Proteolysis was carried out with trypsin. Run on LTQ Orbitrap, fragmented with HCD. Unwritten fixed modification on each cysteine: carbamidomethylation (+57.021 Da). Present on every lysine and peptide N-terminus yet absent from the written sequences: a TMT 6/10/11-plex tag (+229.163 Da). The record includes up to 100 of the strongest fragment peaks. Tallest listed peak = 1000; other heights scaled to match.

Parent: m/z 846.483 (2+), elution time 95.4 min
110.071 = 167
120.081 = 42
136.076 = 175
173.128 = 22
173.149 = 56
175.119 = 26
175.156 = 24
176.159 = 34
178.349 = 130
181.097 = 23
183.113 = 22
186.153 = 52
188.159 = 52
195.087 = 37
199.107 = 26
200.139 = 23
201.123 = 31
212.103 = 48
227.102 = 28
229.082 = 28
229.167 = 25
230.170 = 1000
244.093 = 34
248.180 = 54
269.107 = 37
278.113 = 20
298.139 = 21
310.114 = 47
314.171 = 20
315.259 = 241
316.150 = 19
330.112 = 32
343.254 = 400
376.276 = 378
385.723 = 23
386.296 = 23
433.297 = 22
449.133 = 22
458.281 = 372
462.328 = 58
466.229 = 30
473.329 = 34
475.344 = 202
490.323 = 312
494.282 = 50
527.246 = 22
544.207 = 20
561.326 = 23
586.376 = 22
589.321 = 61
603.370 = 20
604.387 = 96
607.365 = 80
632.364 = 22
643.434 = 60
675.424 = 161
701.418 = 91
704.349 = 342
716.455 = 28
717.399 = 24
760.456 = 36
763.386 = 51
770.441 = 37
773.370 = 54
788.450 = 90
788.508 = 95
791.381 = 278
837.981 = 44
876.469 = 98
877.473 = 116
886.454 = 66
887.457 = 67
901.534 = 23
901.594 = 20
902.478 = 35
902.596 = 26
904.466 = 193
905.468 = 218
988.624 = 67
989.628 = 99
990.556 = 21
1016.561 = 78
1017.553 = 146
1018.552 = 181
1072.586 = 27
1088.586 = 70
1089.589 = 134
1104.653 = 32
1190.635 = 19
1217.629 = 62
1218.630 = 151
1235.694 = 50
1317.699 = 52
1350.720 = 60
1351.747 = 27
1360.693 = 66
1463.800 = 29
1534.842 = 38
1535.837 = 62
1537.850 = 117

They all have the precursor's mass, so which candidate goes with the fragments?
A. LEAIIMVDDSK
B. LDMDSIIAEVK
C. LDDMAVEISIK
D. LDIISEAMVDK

Selected: B, LDMDSIIAEVK.

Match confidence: 99%
Fragment annotation: 376.276 = y1; 475.344 = y2; 604.387 = y3; 675.424 = y4; 788.508 = y5; 901.594 = y6; 988.624 = y7; 343.254 = b1; 458.281 = b2; 589.321 = b3; 704.349 = b4; 791.381 = b5; 904.466 = b6; 1017.553 = b7; 1088.586 = b8; 1217.629 = b9; 586.376 = y3-H2O; 773.370 = b5-H2O; 886.454 = b6-H2O; 315.259 = a1; 561.326 = a3; 763.386 = a5; 876.469 = a6; 298.139 = int DSI-H2O; 314.171 = int IAE; 316.150 = int DSI; 449.133 = int DMDS; 230.170 = whole tag; 887.457 = b6-H2O isotope; 905.468 = b6 isotope; 1018.552 = b7 isotope